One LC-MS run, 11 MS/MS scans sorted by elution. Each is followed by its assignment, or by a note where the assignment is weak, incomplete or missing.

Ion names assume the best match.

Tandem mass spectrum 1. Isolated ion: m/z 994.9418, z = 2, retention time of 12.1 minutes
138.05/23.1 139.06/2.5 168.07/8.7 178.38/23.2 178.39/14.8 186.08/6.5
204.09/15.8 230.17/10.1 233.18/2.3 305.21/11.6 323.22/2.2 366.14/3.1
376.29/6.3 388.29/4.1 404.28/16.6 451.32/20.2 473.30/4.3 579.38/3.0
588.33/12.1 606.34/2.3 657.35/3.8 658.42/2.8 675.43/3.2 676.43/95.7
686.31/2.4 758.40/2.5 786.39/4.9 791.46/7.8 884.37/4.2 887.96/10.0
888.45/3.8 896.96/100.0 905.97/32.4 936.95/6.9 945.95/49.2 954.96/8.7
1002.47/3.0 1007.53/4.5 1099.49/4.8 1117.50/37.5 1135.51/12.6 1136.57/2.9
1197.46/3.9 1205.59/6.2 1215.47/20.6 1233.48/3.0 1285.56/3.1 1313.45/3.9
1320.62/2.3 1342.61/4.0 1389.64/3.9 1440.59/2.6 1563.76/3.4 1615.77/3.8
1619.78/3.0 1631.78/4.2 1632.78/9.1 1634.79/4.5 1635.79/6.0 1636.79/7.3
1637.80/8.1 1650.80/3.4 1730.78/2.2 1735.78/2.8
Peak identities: cleaved tag (305.21), a1 (376.29), b1 (404.28), y1 (451.32), b2-H3PO4 (473.30), y2 (579.38), b3-H3PO4 (588.33), y3-H2O (658.42), y3 (676.43), b3 (686.31), y4 (791.46), b5-H3PO4 (884.37), p-H3PO4++ (945.95), y6 (1007.53), y7 (1136.57), y8-H3PO4 (1205.59), b8-H3PO4 (1215.47), y8-H2O (1285.56), b8 (1313.45), y9-H3PO4 (1320.62), b10-H3PO4 (1440.59)
Best hit: [TMTpro]-VS[Phospho]DS[Phospho]ESEDPQK[TMTpro]
Certainty: 0.99
Chemical formula: C64[13C]14H129N15[15N]4O36P2
Intensity explained: 40%
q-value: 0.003
From protein: Protein IWS1 homolog (Iws1, Q8C1D8)
Observed mass: 1987.869 Da

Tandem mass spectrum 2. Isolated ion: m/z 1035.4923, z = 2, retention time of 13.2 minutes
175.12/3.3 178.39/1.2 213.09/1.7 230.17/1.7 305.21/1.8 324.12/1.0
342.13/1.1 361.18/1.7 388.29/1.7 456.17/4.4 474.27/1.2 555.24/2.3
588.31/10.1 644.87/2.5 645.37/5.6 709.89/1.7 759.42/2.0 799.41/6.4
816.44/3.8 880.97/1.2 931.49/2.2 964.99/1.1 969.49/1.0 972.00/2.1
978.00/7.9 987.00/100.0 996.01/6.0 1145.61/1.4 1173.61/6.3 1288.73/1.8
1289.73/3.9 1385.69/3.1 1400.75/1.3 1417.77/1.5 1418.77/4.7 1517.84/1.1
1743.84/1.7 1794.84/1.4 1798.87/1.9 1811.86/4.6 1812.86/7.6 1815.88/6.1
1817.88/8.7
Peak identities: y1 (175.12), b2-H3PO4 (213.09), cleaved tag (305.21), b3-H3PO4 (342.13), y3 (361.18), b4-H3PO4 (456.17), y4 (474.27), b5-H3PO4 (555.24), y5 (588.31), y9++ (644.87), y7 (799.41), b8-H3PO4 (1173.61), y9 (1288.73), y10-NH3 (1400.75), y10 (1417.77)
Best hit: [Acetyl]-S[Phospho]TENVEGK[TMTpro]PNNLGER
Certainty: 0.70
Also possible: [Acetyl]-ST[Phospho]ENVEGK[TMTpro]PNNLGER (confidence 0.25)
These differ only in where the modification sits.
Observed mass: 2068.970 Da

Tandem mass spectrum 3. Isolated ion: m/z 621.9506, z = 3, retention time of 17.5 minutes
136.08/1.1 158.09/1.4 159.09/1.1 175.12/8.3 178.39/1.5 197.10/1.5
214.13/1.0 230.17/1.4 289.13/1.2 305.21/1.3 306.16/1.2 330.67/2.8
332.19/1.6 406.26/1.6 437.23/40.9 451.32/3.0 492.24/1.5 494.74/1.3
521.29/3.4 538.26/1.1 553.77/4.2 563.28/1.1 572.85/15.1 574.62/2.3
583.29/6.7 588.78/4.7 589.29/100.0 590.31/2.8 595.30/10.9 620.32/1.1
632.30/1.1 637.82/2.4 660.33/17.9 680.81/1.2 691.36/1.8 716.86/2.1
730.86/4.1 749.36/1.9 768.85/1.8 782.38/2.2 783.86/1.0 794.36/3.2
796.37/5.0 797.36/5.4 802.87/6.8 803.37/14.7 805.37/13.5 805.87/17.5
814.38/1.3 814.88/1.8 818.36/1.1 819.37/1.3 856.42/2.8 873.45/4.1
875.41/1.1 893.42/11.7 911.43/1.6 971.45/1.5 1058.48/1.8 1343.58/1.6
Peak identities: y1-NH3 (158.09), imm(W) (159.09), y1 (175.12), int GR (214.13), y2-NH3 (289.13), cleaved tag (305.21), y2 (306.16), y5++ (330.67), b1 (406.26), y7++ (437.23), y3 (492.24), y8++ (494.74), b2 (521.29), y9++ (538.26), b8-H3PO4++ (553.77), y4 (563.28), y10++ (588.78), p-H3PO4+++ (589.29), b3-H3PO4 (590.31), b10-H3PO4++ (637.82), y5 (660.33), y12-H3PO4++ (680.81), b4-H3PO4 (691.36), b11-H3PO4++ (730.86), b12-H3PO4++ (796.37), y7-NH3 (856.42), y7 (873.45), b6-H3PO4 (893.42), y8-NH3 (971.45), y9-NH3 (1058.48)
Best hit: [TMTpro]-TDS[Phospho]TSDGRPAWMR
Certainty: 0.98
Chemical formula: C68[13C]7H120N21[15N]2O28PS
Intensity explained: 65%
From protein: Cytoplasmic dynein 1 heavy chain 1 (Dync1h1, Q9JHU4)
Observed mass: 1862.830 Da

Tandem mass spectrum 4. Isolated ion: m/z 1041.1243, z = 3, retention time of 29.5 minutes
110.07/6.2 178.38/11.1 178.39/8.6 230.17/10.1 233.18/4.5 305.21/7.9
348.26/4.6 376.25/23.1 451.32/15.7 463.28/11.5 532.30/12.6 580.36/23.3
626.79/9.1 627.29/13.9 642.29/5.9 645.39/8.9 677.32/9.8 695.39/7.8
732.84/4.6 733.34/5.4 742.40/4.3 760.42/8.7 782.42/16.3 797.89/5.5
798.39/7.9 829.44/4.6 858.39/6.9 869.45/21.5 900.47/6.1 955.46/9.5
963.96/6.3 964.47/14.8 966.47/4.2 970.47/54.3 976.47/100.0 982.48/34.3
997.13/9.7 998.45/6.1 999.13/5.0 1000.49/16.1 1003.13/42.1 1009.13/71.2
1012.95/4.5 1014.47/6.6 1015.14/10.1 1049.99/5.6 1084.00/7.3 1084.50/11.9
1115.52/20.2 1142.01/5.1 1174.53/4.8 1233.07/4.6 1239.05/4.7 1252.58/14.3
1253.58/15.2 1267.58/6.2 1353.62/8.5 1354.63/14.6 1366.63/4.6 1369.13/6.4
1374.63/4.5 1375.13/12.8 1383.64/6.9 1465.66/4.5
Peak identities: imm(H) (110.07), cleaved tag (305.21), a1 (348.26), b1 (376.25), y1 (451.32), b2 (463.28), b3-H3PO4 (532.30), y2 (580.36), y8++ (626.79), y8++ iso1 (627.29), b4-H3PO4 (645.39), y9++ (677.32), y3 (695.39), b5-H3PO4 (760.42), y4 (782.42), y11++ (797.89), y11++ iso1 (798.39), b5 (858.39), y5 (869.45), y6-H2O (982.48), b7-H3PO4 (998.45), y6 (1000.49), y7 (1115.52), y8 (1252.58), y8 iso1 (1253.58), y9 (1353.62)
Best hit: [TMTpro]-ASS[Phospho]IDS[Phospho]ASNTELQTHDMSSDEK[TMTpro]
Certainty: 0.70
Also possible: [TMTpro]-ASS[Phospho]IDSAS[Phospho]NTELQTHDMSSDEK[TMTpro] (confidence 0.15); [TMTpro]-ASS[Phospho]IDSASNT[Phospho]ELQTHDMSSDEK[TMTpro] (confidence 0.05)
These differ only in where the modification sits.
From protein: Lipopolysaccharide-responsive and beige-like anchor protein (Lrba, Q9ESE1)
Observed mass: 3120.351 Da

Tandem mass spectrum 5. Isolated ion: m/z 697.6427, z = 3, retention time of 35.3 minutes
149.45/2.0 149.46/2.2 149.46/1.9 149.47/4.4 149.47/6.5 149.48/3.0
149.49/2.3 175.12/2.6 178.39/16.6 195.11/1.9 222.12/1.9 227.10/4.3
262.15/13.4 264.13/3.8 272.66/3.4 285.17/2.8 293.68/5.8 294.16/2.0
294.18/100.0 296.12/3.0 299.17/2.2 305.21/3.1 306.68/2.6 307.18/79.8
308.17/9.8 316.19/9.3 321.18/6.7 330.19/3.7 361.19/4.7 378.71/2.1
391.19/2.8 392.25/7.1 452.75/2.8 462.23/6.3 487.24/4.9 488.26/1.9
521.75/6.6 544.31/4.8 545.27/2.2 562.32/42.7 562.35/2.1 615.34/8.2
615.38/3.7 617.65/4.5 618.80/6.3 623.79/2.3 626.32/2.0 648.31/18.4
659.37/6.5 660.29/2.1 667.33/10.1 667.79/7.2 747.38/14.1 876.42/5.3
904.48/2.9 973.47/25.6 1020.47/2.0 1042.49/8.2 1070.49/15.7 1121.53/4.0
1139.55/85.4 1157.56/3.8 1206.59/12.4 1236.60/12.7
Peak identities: y1 (175.12), int PP (195.11), int PE (227.10), y2 (262.15), cleaved tag (305.21), y3 (391.19), b1 (392.25), y4 (462.23), y8++ (487.24), y9-H3PO4++ (521.75), b3-H3PO4 (562.32), y11-H3PO4++ (618.80), y5 (648.31), b4-H3PO4 (659.37), b3 (660.29), y12-H3PO4++ (667.33), y11++ (667.79), y6 (747.38), y7 (876.42), y8 (973.47), b7-H3PO4 (1020.47), y9-H3PO4 (1042.49), y10-H3PO4 (1139.55), y11-H3PO4 (1236.60)
Best hit: [TMTpro]-STS[Phospho]PPPS[Phospho]PEVWAESR
Certainty: 0.80
Also possible: [TMTpro]-ST[Phospho]SPPPS[Phospho]PEVWAESR (confidence 0.15)
These differ only in where the modification sits.
From protein: Dematin (Dmtn, Q9WV69)
Observed mass: 2089.906 Da

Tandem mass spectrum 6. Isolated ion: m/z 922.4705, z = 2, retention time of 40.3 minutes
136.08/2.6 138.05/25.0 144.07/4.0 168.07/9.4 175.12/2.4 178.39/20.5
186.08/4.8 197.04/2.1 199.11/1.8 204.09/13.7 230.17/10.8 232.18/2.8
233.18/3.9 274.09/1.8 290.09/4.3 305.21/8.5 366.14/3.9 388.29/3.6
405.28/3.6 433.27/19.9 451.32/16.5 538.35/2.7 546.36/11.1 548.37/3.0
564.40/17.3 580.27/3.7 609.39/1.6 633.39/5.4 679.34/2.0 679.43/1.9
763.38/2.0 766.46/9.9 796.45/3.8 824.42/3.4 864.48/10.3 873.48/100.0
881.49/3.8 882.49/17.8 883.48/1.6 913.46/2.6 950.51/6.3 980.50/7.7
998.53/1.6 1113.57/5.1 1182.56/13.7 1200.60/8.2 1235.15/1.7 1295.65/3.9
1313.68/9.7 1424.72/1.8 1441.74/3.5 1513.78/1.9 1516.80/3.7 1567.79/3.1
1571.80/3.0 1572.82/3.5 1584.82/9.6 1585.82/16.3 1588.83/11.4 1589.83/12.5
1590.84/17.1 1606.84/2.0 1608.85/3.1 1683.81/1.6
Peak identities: imm(Y) (136.08), cleaved tag (305.21), a1 (405.28), b1 (433.27), y1 (451.32), b2 (546.36), y2 (564.40), b3 (633.39), y3 (679.43), y4 (766.46), b4 (796.45), p-H3PO4++ (873.48), y5 (881.49), p-H2O++ (913.46), y6-H3PO4 (950.51), b6-H3PO4 (980.50), y7-H3PO4 (1113.57), b8-H3PO4 (1182.56), y8-H3PO4 (1200.60), b9-H3PO4 (1295.65), y9-H3PO4 (1313.68)
Best hit: [TMTpro]-QLSYS[Phospho]DSDLK[TMTpro]
Certainty: 0.95
Chemical formula: C65[13C]14H129N14[15N]4O29P
Intensity explained: 50%
From protein: Protein tyrosine phosphatase domain-containing protein 1 (Ptpdc1, Q6NZK8)
Observed mass: 1842.926 Da

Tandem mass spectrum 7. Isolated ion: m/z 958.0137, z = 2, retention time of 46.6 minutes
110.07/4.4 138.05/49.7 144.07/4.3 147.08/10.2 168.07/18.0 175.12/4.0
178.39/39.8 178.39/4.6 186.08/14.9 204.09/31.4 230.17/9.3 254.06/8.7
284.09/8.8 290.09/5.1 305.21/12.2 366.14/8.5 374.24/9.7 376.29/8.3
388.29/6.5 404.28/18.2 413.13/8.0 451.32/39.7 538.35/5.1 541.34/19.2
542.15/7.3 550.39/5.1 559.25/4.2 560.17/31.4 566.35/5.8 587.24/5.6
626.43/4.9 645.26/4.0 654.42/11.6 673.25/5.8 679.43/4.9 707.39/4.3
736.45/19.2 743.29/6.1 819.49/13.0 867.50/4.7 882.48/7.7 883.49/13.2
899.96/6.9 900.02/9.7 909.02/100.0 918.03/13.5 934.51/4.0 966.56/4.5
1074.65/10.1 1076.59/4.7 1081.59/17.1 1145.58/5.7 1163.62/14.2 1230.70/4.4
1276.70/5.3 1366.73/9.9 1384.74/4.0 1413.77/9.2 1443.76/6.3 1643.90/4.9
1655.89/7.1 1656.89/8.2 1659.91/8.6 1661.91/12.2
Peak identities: imm(H) (110.07), cleaved tag (305.21), a1 (376.29), b1 (404.28), y1 (451.32), b2 (541.34), y2 (566.35), a3 (626.43), b3 (654.42), y3 (679.43), y11-H3PO4++ (707.39), y4 (736.45), b6-H3PO4 (867.50), p-H3PO4++ (909.02), b7-H3PO4 (966.56), y8-H3PO4 (1076.59), b8-H3PO4 (1081.59), y9-H3PO4 (1163.62), y10-H3PO4 (1276.70), b11-H3PO4 (1366.73), y11-H3PO4 (1413.77)
Best hit: [TMTpro]-VHISGS[Phospho]VDGLDK[TMTpro]
Certainty: 0.85
Also possible: [TMTpro]-VHIS[Phospho]GSVDGLDK[TMTpro] (confidence 0.15)
These differ only in where the modification sits.
Chemical formula: C68[13C]14H138N17[15N]4O28P
Intensity explained: 41%
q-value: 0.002
From protein: Phosphatase and actin regulator (Phactr2, Q91VK6)
Observed mass: 1914.013 Da

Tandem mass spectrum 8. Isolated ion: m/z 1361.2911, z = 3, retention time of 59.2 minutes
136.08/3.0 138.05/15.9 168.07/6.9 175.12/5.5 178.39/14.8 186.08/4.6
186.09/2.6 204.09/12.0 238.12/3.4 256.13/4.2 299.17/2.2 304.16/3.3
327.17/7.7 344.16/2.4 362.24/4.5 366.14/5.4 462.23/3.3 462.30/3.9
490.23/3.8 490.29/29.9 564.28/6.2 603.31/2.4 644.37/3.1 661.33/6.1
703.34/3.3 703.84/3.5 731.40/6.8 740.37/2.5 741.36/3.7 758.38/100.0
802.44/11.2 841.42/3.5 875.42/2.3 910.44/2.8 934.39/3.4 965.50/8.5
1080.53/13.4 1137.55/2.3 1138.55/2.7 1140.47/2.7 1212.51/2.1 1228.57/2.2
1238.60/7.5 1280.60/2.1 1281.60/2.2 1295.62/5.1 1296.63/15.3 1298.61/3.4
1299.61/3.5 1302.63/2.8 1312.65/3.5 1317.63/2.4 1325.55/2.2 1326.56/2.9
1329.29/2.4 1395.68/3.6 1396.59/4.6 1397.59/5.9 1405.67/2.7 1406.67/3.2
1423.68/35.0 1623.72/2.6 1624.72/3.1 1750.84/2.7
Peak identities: imm(Y) (136.08), y1 (175.12), int GQ (186.09), int PSA-H2O (238.12), int PSA (256.13), int GAVA (299.17), y2 (304.16), int PSAA (327.17), int GTGQ (344.16), b1 (362.24), a2 (462.30), int PSAAY (490.23), b2 (490.29), y4 (564.28), int PSAAYL (603.31), b4 (644.37), y5 (661.33), b5 (731.40), y6-H2O (740.37), y6-NH3 (741.36), y6 (758.38), b6 (802.44), y7-H3PO4 (841.42), b7 (965.50), b8 (1080.53), b9 (1137.55), b9 iso1 (1138.55), y9 (1140.47), b10 (1238.60), b11 (1295.62), y12-H3PO4 (1298.61), y12-H3PO4 iso1 (1299.61), y11 (1325.55), y11 iso1 (1326.56), a12 (1395.68), y12 (1396.59), y12 iso1 (1397.59), b12-H2O (1405.67), b12-H2O iso1 (1406.67), b12 (1423.68), y15 (1623.72), y15 iso1 (1624.72)
Best hit: [TMTpro]-GQPGSAYDGTGQPSAAYLSMSQGAVANANST[Phospho]PPPYER
Certainty: 0.90
Also possible: [TMTpro]-GQPGSAYDGTGQPSAAYLSMSQGAVANANS[Phospho]TPPPYER (confidence 0.10)
These differ only in where the modification sits.
Chemical formula: C165[13C]7H263N46[15N]2O63PS
Intensity explained: 74%
From protein: RNA-binding protein 14 (Rbm14, Q8C2Q3)
Observed mass: 4080.851 Da

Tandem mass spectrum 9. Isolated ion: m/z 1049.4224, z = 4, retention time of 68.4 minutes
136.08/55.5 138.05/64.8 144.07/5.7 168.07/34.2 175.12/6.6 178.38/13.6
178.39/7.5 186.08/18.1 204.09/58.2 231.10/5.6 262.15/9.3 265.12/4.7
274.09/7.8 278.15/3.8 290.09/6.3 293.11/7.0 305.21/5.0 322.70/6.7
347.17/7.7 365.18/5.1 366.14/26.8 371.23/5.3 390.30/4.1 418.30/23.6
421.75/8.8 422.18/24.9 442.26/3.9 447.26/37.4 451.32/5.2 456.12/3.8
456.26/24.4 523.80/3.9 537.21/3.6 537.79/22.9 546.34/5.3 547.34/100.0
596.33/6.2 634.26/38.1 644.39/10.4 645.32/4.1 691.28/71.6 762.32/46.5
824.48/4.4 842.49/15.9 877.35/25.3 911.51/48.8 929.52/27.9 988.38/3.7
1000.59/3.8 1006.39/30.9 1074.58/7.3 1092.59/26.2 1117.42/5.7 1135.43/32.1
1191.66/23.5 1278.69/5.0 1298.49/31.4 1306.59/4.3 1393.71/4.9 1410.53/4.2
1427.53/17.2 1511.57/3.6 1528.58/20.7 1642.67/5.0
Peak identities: imm(Y) (136.08), y1 (175.12), int TE (231.10), y2 (262.15), int EY-CO (265.12), int EY (293.11), cleaved tag (305.21), a1 (390.30), b1 (418.30), y3 (422.18), y4 (537.21), b2 (547.34), y5 (634.26), b3 (644.39), int PPTSYV (645.32), y6 (691.28), y7 (762.32), b5-H2O (824.48), b5 (842.49), y8 (877.35), b6-H2O (911.51), b6 (929.52), y9-H2O (988.38), y9 (1006.39), b7-H2O (1074.58), b7 (1092.59), y10-H2O (1117.42), y10 (1135.43), b8 (1191.66), b9 (1278.69), y11 (1298.49), b10 (1393.71), y12 (1427.53), y13 (1528.58)
Best hit: [TMTpro]-IEPPTSYVSDGC[Carbamidomethyl]ADGEES[Phospho]DC[Carbamidomethyl]LTEYEEDAGPDC[Carbamidomethyl]SR
Certainty: 0.95
Chemical formula: C161[13C]7H254N41[15N]2O74PS3
Intensity explained: 64%
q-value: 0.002
From protein: Patatin-like phospholipase domain-containing protein 6 (Pnpla6, Q3TRM4)
Observed mass: 4193.660 Da

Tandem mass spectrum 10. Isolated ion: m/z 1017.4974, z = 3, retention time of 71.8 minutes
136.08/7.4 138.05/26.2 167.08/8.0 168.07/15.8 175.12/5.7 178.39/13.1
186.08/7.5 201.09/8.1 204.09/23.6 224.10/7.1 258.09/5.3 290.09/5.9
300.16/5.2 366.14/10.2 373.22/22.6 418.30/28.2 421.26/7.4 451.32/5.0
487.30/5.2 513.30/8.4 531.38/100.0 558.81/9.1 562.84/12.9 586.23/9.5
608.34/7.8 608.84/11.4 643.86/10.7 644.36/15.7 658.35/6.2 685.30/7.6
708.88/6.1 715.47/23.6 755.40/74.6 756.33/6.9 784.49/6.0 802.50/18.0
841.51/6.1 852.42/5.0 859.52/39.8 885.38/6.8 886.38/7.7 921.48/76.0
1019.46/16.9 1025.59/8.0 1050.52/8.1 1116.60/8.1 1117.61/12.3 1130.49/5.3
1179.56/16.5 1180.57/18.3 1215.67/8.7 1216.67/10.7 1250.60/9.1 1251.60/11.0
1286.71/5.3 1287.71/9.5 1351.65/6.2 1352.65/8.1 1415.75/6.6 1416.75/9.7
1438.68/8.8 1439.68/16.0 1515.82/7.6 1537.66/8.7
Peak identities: y1 (175.12), int AE (201.09), int PC[Carbamidomethyl] (258.09), int VAE (300.16), y3 (373.22), b1 (418.30), b2 (531.38), int PSSGPC[Carbamidomethyl] (586.23), y6 (658.35), b4 (715.47), y7 (755.40), b5-H2O (784.49), b5 (802.50), b6-H2O (841.51), b6 (859.52), y9-H3PO4 (921.48), y9 (1019.46), y10-H3PO4 (1050.52), b8 (1116.60), y10-H2O (1130.49), y11-H3PO4 (1179.56), y11-H3PO4 iso1 (1180.57), b9 (1215.67), b9 iso1 (1216.67), y12-H3PO4 (1250.60), y12-H3PO4 iso1 (1251.60), b10 (1286.71), y13-H3PO4 (1351.65), y13-H3PO4 iso1 (1352.65), b11 (1415.75), b11 iso1 (1416.75), y14-H3PO4 (1438.68)
Best hit: [TMTpro]-LLPSSGPC[Carbamidomethyl]VAEVSTAEEPS[Phospho]PPSTPTR
Certainty: 0.99
Chemical formula: C121[13C]7H210N31[15N]2O48PS
Intensity explained: 65%
From protein: Zinc finger ZZ-type and EF-hand domain-containing protein 1 (Zzef1, Q5SSH7)
Observed mass: 3049.470 Da

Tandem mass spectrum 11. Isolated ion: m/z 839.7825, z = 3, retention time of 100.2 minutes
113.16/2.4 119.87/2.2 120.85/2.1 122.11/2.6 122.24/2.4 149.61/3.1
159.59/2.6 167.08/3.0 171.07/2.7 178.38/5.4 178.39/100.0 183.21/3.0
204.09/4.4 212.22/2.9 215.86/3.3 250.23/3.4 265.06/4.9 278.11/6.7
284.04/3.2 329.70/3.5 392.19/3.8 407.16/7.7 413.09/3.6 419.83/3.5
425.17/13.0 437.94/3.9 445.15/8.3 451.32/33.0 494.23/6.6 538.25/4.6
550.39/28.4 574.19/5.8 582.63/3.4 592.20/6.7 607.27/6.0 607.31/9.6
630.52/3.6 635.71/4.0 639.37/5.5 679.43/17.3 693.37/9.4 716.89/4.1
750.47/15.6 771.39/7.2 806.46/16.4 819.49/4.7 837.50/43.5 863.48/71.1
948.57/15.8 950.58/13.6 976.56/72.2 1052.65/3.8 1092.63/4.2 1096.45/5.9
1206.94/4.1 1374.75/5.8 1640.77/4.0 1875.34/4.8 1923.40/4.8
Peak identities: int PS[Phospho] (265.06), y1 (451.32), y2 (550.39), int PS[Phospho]PTE (592.20), y9++ (639.37), y3 (679.43), b4 (693.37), y4 (750.47), y11++ (771.39), b5 (806.46), y5-H2O (819.49), y5 (837.50), b6 (863.48), a7 (948.57), y6 (950.58), b7 (976.56)
Best hit: [TMTpro]-AETSLGIPS[Phospho]PTEISAEVK[TMTpro]
Certainty: 0.98
Chemical formula: C95[13C]14H184N21[15N]4O39P
Intensity explained: 56%
From protein: Protein FAM114A2 (Fam114a2, Q8VE88)
Observed mass: 2516.326 Da

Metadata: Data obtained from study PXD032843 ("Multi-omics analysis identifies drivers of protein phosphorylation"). Origin (species): Mus musculus. The study asks which genetic factors drive protein phosphorylation across genetically diverse mice. Heart, kidney and liver from one male and one female mouse of each of 58 Collaborative Cross strains were profiled for proteins, phosphopeptides and transcripts. Phosphorylation QTL were mapped and mediation analysis identified kinases and other regulators. Each run is a TMT multiplex of many mice. Experimental condition: strain: Collaborative Cross strains (mixed in multiplex); material: kidney; treatment: fasted 6 hours; extract: Fe-NTA phosphopeptide enrichment; multiplexed samples: male and female mice of 58 Collaborative Cross strains plus pooled reference. Digestion of the proteins employed trypsin. Fragmentation method: HCD.